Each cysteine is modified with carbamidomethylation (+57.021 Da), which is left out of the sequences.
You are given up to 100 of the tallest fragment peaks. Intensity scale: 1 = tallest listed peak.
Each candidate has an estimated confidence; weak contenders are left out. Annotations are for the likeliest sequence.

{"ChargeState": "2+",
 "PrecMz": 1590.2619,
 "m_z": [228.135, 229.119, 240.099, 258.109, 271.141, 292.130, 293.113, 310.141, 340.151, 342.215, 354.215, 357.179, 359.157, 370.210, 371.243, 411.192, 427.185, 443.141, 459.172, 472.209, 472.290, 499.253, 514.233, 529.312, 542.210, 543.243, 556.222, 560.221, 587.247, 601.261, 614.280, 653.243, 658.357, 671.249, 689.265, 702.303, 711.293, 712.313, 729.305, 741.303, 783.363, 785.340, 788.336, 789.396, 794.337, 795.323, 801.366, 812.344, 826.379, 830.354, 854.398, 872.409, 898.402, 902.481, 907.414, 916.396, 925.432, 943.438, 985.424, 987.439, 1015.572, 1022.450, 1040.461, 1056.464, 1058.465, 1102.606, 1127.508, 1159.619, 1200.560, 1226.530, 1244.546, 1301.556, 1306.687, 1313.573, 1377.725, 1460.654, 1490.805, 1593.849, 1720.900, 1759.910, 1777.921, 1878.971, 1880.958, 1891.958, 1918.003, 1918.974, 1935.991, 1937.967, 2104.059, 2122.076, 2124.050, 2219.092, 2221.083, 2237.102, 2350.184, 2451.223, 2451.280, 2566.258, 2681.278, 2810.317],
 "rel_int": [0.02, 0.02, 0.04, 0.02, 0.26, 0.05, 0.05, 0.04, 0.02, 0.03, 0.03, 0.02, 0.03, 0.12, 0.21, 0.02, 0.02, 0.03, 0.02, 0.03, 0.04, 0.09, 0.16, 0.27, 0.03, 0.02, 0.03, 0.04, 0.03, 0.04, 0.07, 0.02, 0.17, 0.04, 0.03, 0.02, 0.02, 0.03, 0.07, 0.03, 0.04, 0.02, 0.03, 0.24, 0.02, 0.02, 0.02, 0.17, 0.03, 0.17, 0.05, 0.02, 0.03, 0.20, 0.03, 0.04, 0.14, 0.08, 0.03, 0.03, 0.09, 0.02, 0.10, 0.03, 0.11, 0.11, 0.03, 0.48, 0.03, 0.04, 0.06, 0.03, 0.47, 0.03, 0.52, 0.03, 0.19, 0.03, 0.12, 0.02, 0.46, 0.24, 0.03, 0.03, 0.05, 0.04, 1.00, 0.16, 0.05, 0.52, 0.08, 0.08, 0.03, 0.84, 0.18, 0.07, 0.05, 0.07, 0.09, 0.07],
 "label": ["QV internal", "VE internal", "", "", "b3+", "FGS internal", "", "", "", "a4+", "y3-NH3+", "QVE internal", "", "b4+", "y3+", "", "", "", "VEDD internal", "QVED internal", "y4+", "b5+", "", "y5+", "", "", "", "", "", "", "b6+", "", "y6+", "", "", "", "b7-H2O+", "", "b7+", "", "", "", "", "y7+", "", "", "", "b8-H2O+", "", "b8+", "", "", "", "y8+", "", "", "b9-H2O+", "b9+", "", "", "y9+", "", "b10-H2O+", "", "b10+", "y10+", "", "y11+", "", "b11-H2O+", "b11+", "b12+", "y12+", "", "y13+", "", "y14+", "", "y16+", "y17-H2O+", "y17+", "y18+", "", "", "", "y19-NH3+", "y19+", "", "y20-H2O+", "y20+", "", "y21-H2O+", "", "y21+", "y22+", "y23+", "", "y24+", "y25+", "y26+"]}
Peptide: AAQVEDDTIDWGTGETLAFGSLLMEGTPVR [99%]
Calculated mass: 3178.5129 Da
Precursor mass error: -1.1 ppm
Matched intensity: 82%
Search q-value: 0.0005
Order taken from the database: A1-Q3, E15-T16, P28-R30

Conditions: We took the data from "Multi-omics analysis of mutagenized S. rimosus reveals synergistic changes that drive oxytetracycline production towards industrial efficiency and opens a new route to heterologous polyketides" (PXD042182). The material is from Streptomyces rimosus subsp. rimosus. The sample: material: cells. Digestion of the proteins employed trypsin. Note that the instrument was Q Exactive HF. Fragments with a clear isotope pattern were recalculated as singly charged ions.